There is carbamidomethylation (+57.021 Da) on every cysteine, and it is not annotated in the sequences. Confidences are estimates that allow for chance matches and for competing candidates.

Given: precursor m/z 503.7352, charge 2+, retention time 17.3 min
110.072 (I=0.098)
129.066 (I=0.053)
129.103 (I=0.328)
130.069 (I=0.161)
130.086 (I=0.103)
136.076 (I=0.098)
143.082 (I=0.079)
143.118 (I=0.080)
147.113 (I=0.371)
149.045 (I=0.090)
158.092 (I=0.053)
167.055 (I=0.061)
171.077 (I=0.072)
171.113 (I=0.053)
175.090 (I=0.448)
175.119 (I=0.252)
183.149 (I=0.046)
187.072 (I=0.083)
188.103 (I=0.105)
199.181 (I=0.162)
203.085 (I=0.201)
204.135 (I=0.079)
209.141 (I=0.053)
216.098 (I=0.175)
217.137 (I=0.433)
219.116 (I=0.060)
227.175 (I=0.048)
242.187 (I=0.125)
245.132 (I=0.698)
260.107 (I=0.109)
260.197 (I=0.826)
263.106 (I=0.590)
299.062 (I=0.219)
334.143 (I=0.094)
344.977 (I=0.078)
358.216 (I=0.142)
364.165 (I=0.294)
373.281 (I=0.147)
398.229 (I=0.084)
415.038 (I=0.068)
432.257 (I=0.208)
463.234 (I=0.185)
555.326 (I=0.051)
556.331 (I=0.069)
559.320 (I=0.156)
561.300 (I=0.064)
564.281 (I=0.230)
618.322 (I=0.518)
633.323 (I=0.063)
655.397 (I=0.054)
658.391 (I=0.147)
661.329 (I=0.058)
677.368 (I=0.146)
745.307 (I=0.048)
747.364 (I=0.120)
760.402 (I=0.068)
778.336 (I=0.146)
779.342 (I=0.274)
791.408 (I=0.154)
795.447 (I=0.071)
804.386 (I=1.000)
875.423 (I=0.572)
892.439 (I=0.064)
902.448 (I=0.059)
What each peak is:
ion	m/z
y8	804.386
y9	875.423
y6	618.322
a2	175.090
y1	175.119
y4	432.257
b2	203.085
y7	747.364
b3	260.107
y5	561.300
y1-NH3	158.092
Best hit: MAGEGESGLR
Est. probability: 0.99
PTMs: none
Molecular formula: C39H67N13O16S
Monoisotopic mass: 1005.4549 Da
Bonds covered: 7 of 9
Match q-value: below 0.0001
Measured neutral mass: 1005.456 Da
Order not shown by the fragments: S7-L9
Probable co-eluting peptide: NTNLTVCGK (2+, m/z 503.75): y1 147.113, y2 204.135, b2 216.098, y3 364.165, y4 463.234, y5 564.281, y6 677.368, y7 791.408

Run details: Organism of origin: Moorella thermoacetica ATCC 39073. Recorded for this sample: strain: ATCC 39073. Proteins were subjected to digestion with trypsin. MS instrument: Orbitrap Fusion Lumos | fragmentation: HCD.